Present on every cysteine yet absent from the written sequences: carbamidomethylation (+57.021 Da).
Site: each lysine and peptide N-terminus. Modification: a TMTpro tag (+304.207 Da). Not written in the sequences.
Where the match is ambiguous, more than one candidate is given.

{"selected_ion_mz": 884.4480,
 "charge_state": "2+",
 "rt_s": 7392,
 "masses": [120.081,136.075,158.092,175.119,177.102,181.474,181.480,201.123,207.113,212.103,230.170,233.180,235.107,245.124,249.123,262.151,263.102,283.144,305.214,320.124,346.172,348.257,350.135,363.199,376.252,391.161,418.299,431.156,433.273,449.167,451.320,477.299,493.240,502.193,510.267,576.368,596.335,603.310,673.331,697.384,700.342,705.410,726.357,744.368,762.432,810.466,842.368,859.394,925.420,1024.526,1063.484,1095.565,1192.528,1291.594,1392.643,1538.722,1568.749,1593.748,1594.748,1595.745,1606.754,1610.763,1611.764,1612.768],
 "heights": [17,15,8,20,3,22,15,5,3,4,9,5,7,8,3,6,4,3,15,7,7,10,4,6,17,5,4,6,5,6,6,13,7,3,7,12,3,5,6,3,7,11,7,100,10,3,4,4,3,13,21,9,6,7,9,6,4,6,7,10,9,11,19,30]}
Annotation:
mz,ion
120.081,immonium F
136.075,immonium Y
158.092,y1-NH3
175.119,y1
201.123,internal-TV
207.113,internal-AY-CO
235.107,internal-AY
245.124,y2-NH3
249.123,internal-FT
262.151,y2
263.102,internal-FD
305.214,intact tag
320.124,internal-GFD
346.172,y3-NH3
348.257,a1
350.135,internal-DAY
363.199,y3
376.252,b1
391.161,internal-GFDA
449.167,internal-EGFD
477.299,b2
493.240,y4-NH3
510.267,y4
576.368,b3
673.331,y5
705.410,b4
726.357,y6-H2O
744.368,y6
762.432,b5
842.368,y7-NH3
859.394,y7
1024.526,b7
1063.484,y9
1095.565,b8
1192.528,y10
1291.594,y11
1392.643,y12
Proposed peptide: ATVEGFDAYFTSR
Reliability: 0.99
PTMs: only the fixed ones | Molecular formula: C74[13C]7H119N17[15N]2O25 | Calculated monoisotopic mass: 1766.8800 Da | Explained intensity: 67% | Bonds covered: 12 of 12 | Observed mass: 1766.881 Da

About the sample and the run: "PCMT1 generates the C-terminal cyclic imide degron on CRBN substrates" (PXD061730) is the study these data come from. Species listed for the study: Homo sapiens and Mus musculus. Digestion of the proteins employed trypsin. Measured on Orbitrap Eclipse (HCD).